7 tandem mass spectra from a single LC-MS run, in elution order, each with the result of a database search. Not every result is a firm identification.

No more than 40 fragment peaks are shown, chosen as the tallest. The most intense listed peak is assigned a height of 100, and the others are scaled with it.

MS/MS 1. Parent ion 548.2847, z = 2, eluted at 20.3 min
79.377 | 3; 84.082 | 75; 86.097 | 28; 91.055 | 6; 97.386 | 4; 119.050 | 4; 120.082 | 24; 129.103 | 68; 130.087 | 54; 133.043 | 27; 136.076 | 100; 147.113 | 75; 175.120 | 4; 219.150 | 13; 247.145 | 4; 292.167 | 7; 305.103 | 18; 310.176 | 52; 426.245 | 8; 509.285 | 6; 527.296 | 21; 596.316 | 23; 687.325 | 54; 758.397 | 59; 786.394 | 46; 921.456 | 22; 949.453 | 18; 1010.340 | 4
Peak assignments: 147.113 y1+ +K; 310.176 y2+ +Y; 426.245 b3+ +(+27.99)-RLQ; 527.296 b4+ +T; 687.325 b5+ +C(+57.02); 786.394 b6+ +V; 949.453 b7+ +Y; 129.103 y1-H2O+; 130.087 y1-NH3+; 292.167 y2-H2O+; 509.285 b4-H2O+; 758.397 a6+; 921.456 a7+; 84.082 immonium K-NH3; 86.097 immonium L/I; 133.043 immonium C(cam); 136.076 immonium Y
Assignment: (+27.99)-RLQTC(+57.02)VYK
Posterior probability: 85%
Bond coverage: 5 of 7

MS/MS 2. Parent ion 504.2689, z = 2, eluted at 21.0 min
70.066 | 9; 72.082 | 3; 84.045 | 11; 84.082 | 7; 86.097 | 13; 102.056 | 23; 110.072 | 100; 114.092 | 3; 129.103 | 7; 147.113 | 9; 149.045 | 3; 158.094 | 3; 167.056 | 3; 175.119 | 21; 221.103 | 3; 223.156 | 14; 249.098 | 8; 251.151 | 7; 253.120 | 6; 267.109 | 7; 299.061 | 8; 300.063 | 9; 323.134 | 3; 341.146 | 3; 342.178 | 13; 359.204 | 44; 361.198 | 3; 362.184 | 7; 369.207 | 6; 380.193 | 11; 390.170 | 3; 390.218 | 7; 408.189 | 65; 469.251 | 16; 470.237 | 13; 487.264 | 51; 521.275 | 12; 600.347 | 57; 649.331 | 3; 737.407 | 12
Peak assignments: 175.119 y1+ +R; 359.204 y3+ +PS; 487.264 y4+ +Q; 600.347 y5+ +I; 737.407 y6+ +H; 369.207 y6++; 408.189 b3+ +(+27.99)-IEH; 521.275 b4+ +I; 649.331 b5+ +Q; 158.094 y1-NH3+; 342.178 y3-NH3+; 469.251 y4-H2O+; 470.237 y4-NH3+; 253.120 b2-H2O+; 114.092 a1+; 380.193 a3+; 223.156 int. HI-CO; 249.098 int. EH-H2O; 251.151 int. HI; 267.109 int. EH; 70.066 immonium P; 84.045 immonium E-H2O; 86.097 immonium L/I; 102.056 immonium E; 110.072 immonium H
Assignment: (+27.99)-IEHIQPSR
Posterior probability: 90%
Bond coverage: 5 of 7

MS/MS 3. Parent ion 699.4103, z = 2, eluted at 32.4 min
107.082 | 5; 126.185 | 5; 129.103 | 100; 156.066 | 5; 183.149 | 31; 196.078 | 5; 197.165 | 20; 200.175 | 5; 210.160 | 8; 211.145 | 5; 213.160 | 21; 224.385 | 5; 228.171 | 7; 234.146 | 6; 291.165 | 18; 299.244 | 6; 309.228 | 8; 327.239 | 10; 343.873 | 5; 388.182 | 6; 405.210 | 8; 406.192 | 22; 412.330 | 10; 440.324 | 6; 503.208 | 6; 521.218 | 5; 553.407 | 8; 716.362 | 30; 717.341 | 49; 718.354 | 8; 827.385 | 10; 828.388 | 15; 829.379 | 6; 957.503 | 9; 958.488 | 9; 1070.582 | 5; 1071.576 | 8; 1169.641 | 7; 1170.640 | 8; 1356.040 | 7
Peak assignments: 234.146 y2+ +SK; 291.165 y3+ +G; 406.192 y4+ +N(+0.98); 521.218 y5+ +D; 717.341 y7+ +PV; 958.488 y9+ +IQ; 1071.576 y10+ +I; 1170.640 y11+ +V; 228.171 b2+ +KV; 327.239 b3+ +V; 440.324 b4+ +I; 553.407 b5+ +I; 129.103 y1-H2O+; 388.182 y4-H2O+; 503.208 y5-H2O+; 827.385 y8-H2O+; 828.388 y8-NH3+; 210.160 b2-H2O+; 211.145 b2-NH3+; 309.228 b3-H2O+; 200.175 a2+; 299.244 a3+; 412.330 a4+; 213.160 int. VI
Assignment: KVVIIQPVDN(+0.98)GSK
Posterior probability: 98%
Bond coverage: 9 of 12

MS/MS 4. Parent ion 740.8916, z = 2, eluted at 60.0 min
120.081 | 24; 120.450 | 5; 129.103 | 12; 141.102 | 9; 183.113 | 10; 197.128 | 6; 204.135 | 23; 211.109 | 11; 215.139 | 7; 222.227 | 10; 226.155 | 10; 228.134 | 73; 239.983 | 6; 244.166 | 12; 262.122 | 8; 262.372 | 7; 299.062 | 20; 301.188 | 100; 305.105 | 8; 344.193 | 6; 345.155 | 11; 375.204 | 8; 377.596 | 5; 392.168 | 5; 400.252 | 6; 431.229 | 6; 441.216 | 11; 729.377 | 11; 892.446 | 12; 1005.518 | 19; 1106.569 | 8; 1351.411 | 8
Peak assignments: none made
Assignment: no peptide assigned

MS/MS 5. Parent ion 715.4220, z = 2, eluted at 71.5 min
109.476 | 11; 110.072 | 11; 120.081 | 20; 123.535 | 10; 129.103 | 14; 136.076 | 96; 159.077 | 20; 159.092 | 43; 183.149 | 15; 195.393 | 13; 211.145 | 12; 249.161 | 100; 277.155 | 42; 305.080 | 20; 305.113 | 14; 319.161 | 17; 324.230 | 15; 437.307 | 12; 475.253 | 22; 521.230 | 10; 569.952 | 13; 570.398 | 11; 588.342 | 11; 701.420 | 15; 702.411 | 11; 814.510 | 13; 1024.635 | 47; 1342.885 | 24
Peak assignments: 319.161 y2+ +D(+57.02)K; 475.253 y4+ +GV; 588.342 y5+ +L; 701.420 y6+ +L; 814.510 y7+ +L; 1024.635 y9+ +PI; 277.155 b2+ +LY; 129.103 y1-H2O+; 249.161 a2+; 183.149 int. PI-CO; 211.145 int. PI; 324.230 int. PIL; 136.076 immonium Y
Assignment: LYEPILLLGVD(+57.02)K
Posterior probability: 75%

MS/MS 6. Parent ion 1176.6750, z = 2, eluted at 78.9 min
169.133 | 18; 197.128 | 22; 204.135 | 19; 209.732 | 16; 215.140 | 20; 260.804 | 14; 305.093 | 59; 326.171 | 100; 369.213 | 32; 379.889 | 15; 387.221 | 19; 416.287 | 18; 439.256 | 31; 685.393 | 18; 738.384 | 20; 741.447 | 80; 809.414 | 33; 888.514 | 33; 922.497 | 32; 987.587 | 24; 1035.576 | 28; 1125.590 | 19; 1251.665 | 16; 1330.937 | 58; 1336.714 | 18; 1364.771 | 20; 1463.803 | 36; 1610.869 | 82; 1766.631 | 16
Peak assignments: 204.135 y2+ +GK; 416.287 y4+ +IV; 741.447 y7+ +PVE; 888.514 y8+ +F; 987.587 y9+ +V; 215.140 b2+ +TL; 387.221 b4+ +TA; 738.384 b7+ +VHD; 809.414 b8+ +A; 922.497 b9+ +I; 1035.576 b10+ +L; 1251.665 b12+ +TD; 1463.803 b14+ +LV; 1610.869 b15+ +F; 197.128 b2-H2O+; 369.213 b4-H2O+; 326.171 int. PVE; 439.256 int. PVEI
Assignment: TLTAVHDAILTDLVFPVEIVGK selected as M+1
Posterior probability: 99%
Bond coverage: 12 of 21

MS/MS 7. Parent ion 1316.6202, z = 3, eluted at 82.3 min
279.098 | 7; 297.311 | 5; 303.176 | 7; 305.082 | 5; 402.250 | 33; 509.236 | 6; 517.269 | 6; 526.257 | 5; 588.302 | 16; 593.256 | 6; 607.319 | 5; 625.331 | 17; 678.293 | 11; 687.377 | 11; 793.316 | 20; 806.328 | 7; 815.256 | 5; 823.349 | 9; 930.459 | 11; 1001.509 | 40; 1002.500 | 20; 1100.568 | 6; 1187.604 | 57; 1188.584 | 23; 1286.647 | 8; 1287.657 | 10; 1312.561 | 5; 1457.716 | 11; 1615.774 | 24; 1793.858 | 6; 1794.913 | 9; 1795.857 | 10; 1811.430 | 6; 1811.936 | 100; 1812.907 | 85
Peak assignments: 303.176 y2+ +QR; 402.250 y3+ +V; 517.269 y4+ +D; 588.302 y5+ +A; 687.377 y6+ +V; 930.459 y8+ +NE; 1001.509 y9+ +A; 1100.568 y10+ +V; 1187.604 y11+ +S; 1286.647 y12+ +V; 1457.716 y14+ +GN; 1615.774 y16+ +GT; 1811.936 y18+ +PV; 279.098 b2+ +DY; 593.256 b5+ +SNL; 823.349 b7+ +ET; 1794.913 y18-NH3+; 806.328 b7-NH3+; 526.257 int. PVGTGN; 678.293 int. PASC(+57.02)YV; 1287.657 y12+ 13C
Assignment: DYSNLETPASC(+57.02)YVDFC(+57.02)LVPVGTGNVSVANEVADVQR selected as M+2
Posterior probability: 90%
Bond coverage: 16 of 35

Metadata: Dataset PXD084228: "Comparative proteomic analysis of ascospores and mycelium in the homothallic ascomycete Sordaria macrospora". This one is from Sordaria macrospora. Conditions of this sample: genotype: wild type; medium: SWG medium. Protease for the digest: trypsin. Instrument used: Q Exactive HF. Fragmentation used: HCD.